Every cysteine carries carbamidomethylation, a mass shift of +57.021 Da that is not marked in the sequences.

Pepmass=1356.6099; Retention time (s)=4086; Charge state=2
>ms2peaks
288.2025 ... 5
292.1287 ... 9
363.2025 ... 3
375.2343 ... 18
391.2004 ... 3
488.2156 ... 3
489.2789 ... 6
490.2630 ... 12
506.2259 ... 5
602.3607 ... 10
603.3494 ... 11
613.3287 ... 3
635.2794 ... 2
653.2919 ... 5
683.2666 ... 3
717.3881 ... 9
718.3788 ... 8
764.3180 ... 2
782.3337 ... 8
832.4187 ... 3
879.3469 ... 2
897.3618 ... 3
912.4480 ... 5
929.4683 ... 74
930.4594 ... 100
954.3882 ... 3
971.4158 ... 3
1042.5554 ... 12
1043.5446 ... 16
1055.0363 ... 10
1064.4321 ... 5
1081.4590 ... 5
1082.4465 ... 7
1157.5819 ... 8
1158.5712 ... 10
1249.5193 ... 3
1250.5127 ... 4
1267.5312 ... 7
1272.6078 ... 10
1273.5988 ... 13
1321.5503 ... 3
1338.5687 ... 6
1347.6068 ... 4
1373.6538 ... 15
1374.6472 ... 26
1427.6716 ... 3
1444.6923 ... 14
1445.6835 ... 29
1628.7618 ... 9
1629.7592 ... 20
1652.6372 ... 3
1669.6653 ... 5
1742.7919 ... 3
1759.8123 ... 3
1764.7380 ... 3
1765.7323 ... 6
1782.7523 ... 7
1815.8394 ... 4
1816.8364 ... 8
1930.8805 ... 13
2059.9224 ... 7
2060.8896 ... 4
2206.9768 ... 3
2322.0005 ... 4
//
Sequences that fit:
- AGYVDFEN[+0.9840]GQWATDDIPDDLNSIR (confidence 0.40)
- AGYVDFENGQWATDDIPDDLN[+0.9840]SIR (confidence 0.30)
Precursor neutral mass: 2711.205 Da
Interpreted peaks (best match):
288.2025,y2+
375.2343,y3+
489.2789,y4+
602.3607,y5+
717.3881,y6+
832.4187,y7+
929.4683,y8+
1042.5554,y9+
1157.5819,y10+
1272.6078,y11+
1373.6538,y12+
1444.6923,y13+
1815.8394,y16+
1930.8805,y17+
2059.9224,y18+
2206.9768,y19+
2322.0005,y20+
292.1287,b3+
391.2004,b4+
506.2259,b5+
653.2919,b6+
782.3337,b7+
897.3618,b8+
954.3882,b9+
1082.4465,b10+
912.4480,y8-NH3+
1427.6716,y13-NH3+
488.2156,b5-H2O+
635.2794,b6-H2O+
764.3180,b7-H2O+
879.3469,b8-H2O+
1064.4321,b10-H2O+
1250.5127,b11-H2O+
1321.5503,b12-H2O+
1652.6372,b15-H2O+
1765.7323,b16-H2O+
363.2025,a4+
1347.6068,parent-H2O++
1816.8364,y16+ isotope

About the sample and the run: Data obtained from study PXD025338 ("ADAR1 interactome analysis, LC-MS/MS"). This sample is of Homo sapiens origin. Recorded for this sample: strain: HEK-293T; material: cells. Cleaved with trypsin. Instrument: Q Exactive, HCD.